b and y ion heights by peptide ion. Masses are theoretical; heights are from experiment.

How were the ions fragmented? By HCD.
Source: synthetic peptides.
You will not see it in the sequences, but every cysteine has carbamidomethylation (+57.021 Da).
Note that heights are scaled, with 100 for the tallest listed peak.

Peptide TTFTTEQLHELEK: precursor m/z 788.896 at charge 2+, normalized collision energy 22
    147.113:12 y1+
    203.103:12 b2+
    276.155:14 y2+
    389.239:14 y3+
    451.219:13 b4+
    518.282:22 y4+
    614.314:22 y10++
    655.341:31 y5+
    681.309:3 b6+
    687.849:100 y11++
    715.844:3 b12++
    738.372:22 y12++
    768.425:15 y6+
    809.368:3 b7+
    896.484:23 y7+
    922.452:9 b8+
    1025.526:20 y8+
    1059.510:16 b9+
    1126.574:36 y9+
    1188.553:9 b10+
    1227.622:30 y10+
    1301.637:12 b11+
    1374.690:23 y11+
    1430.680:18 b12+

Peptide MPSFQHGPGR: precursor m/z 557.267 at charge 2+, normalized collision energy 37
    175.119:18 y1+
    229.101:11 b2+
    262.140:14 y5++
    316.133:17 b3+
    329.193:19 y3+
    386.215:89 y4+
    399.704:19 y7++
    443.220:34 y8++
    491.746:92 y9++
    523.274:95 y5+
    591.260:6 b5+
    651.332:51 y6+
    798.401:44 y7+
    885.433:100 y8+
    982.485:71 y9+

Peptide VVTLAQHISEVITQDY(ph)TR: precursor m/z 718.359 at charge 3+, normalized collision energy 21
    175.119:5 y1+
    199.144:20 b2+
    276.167:5 y2+
    381.645:10 y5++
    432.168:65 y6++
    488.710:19 y7++
    519.196:15 y3+
    538.245:7 y8++
    539.798:32 b10++
    589.332:89 b11++
    634.223:36 y4+
    645.874:45 b12++
    696.398:32 b13++
    762.282:22 y5+
    863.329:100 y6+
    870.901:6 y14++
    927.443:6 y15++
    976.414:28 y7+
    977.967:82 y16++
    1078.589:31 b10+
    1177.658:50 b11+
    1290.742:25 b12+

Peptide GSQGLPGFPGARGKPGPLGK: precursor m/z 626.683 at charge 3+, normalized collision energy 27
    273.119:1 b3+
    330.141:4 b4+
    443.225:6 b5+
    567.841:2 y12++
    568.345:2 y6+
    669.886:2 y14++
    718.412:100 y15++
    774.954:4 y16++
    803.465:18 y17++
    867.494:1 y18++

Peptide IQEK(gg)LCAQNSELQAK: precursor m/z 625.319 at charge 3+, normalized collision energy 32
    147.113:18 y1+
    218.150:42 y2+
    242.150:80 b2+
    307.169:3 b4++
    338.187:1 y6++
    346.208:36 y3+
    363.711:4 b5++
    371.193:22 b3+
    443.726:3 b6++
    459.293:56 y4+
    479.245:2 b7++
    574.772:3 y10++
    588.335:32 y5+
    613.330:15 b4+
    631.314:2 y11++
    675.367:73 y6+
    726.414:11 b5+
    752.383:9 y12++
    789.410:100 y7+
    816.904:5 y13++
    864.423:3 b14++
    880.933:2 y14++
    886.445:4 b6+
    917.469:31 y8+
    957.482:7 b7+
    988.506:42 y9+
    1085.541:2 b8+
    1148.536:45 y10+
    1261.620:24 y11+

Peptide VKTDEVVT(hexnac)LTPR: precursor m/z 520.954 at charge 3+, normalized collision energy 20
    228.171:84 b2+
    243.655:3 y4++
    272.172:37 y2+
    329.218:9 b3+
    336.682:8 b6++
    373.219:89 y3+
    386.216:25 b7++
    444.245:20 b4+
    445.253:3 y6++
    486.303:42 y4+
    573.288:21 b5+
    672.356:100 b6+
    771.425:55 b7+
    790.430:7 y5+

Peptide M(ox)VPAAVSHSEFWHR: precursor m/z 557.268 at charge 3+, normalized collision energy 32
    175.119:16 y1+
    247.111:21 b2+
    312.178:7 y2+
    498.257:6 y3+
    499.733:6 y7++
    543.249:10 y8++
    592.783:7 y9++
    628.302:21 y10++
    645.326:8 y4+
    663.821:17 y11++
    712.347:100 y12++
    761.881:1 y13++
    774.368:8 y5+
    861.400:21 y6+
    998.459:13 y7+
    1085.491:26 y8+
    1184.560:5 y9+
    1255.597:4 y10+
    1326.634:2 y11+

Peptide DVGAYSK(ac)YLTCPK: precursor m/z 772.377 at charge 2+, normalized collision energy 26
    147.113:3 y1+
    215.103:23 b2+
    244.166:29 y2+
    272.124:59 b3+
    343.161:50 b4+
    404.196:36 y3+
    476.252:3 y7++
    505.244:36 y4+
    506.225:16 b5+
    519.768:9 y8++
    520.258:3 b9++
    593.257:4 b6+
    601.300:29 y9++
    618.328:32 y5+
    636.818:4 y10++
    665.329:11 y11++
    763.362:16 b7+
    781.391:60 y6+
    926.425:7 b8+
    951.497:34 y7+
    1038.529:100 y8+
    1039.510:21 b9+
    1140.557:3 b10+
    1201.592:84 y9+
    1272.629:9 y10+
    1300.588:1 b11+
    1329.651:36 y11+

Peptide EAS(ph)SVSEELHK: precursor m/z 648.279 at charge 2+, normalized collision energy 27
    147.113:11 y1+
    201.087:6 b2+
    284.172:17 y2+
    368.085:3 b3+
    397.256:10 y3+
    421.224:3 y7++
    464.740:4 y8++
    526.298:10 y4+
    548.240:7 y9++
    655.341:13 y5+
    742.373:100 y6+
    841.441:20 y7+
    928.473:13 y8+
    1095.472:5 y9+
    1149.446:2 b10+

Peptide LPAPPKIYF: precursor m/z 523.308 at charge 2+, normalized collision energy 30
    166.086:32 y1+
    211.144:36 b2+
    282.181:18 b3+
    302.694:2 b6++
    329.150:14 y2+
    379.234:1 b4+
    382.721:67 y6++
    418.239:2 y7++
    440.768:2 b8++
    466.766:64 y8++
    476.287:1 b5+
    604.382:7 b6+
    667.381:15 y5+
    717.466:6 b7+
    764.434:100 y6+
    835.471:30 y7+
    880.529:5 b8+
    932.524:8 y8+

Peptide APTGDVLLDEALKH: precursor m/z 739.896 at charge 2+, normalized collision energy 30
    156.077:100 y1+
    169.097:26 b2+
    270.145:11 b3+
    284.172:24 y2+
    327.166:8 b4+
    397.256:9 y3+
    442.193:24 b5+
    468.293:8 y4+
    519.303:2 y9++
    541.262:20 b6+
    597.336:16 y5+
    605.327:11 y11++
    654.346:15 b7+
    655.851:11 y12++
    704.378:60 y13++
    712.362:23 y6+
    767.430:10 b8+
    825.446:33 y7+
    882.457:8 b9+
    938.531:34 y8+
    1011.499:9 b10+
    1037.599:15 y9+
    1082.536:14 b11+
    1152.626:8 y10+
    1195.620:9 b12+
    1209.647:20 y11+
    1310.695:26 y12+
    1323.715:8 b13+

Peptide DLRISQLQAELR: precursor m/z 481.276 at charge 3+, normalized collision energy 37
    175.119:38 y1+
    229.118:6 b2+
    288.203:77 y2+
    293.171:3 b5++
    385.219:30 b3+
    413.743:1 b7++
    417.246:23 y3+
    488.283:100 y4+
    498.303:15 b4+
    585.336:27 b5+
    607.354:5 y10++
    616.341:72 y5+
    713.394:91 b6+
    729.425:19 y6+
    826.478:16 b7+
    954.537:2 b8+

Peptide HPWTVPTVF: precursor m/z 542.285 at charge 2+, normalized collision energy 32
    166.086:100 y1+
    235.119:39 b2+
    265.155:21 y2+
    311.161:2 b5++
    359.687:2 b6++
    410.211:3 b7++
    421.198:5 b3+
    463.255:10 y4+
    522.246:8 b4+
    621.314:71 b5+
    819.415:42 b7+
    918.483:13 b8+

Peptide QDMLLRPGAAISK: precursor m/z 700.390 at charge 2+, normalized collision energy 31
    147.113:22 y1+
    234.145:70 y2+
    347.229:20 y3+
    379.205:4 b6++
    418.266:10 y4+
    427.731:1 b7++
    456.242:13 b8++
    491.761:24 b9++
    527.279:12 b10++
    546.325:4 y6+
    627.337:3 b12++
    643.377:46 y7+
    757.403:100 b6+
    854.455:2 b7+
    911.477:12 b8+
    982.514:18 b9+
    1053.551:63 b10+
    1166.635:35 b11+
    1253.667:11 b12+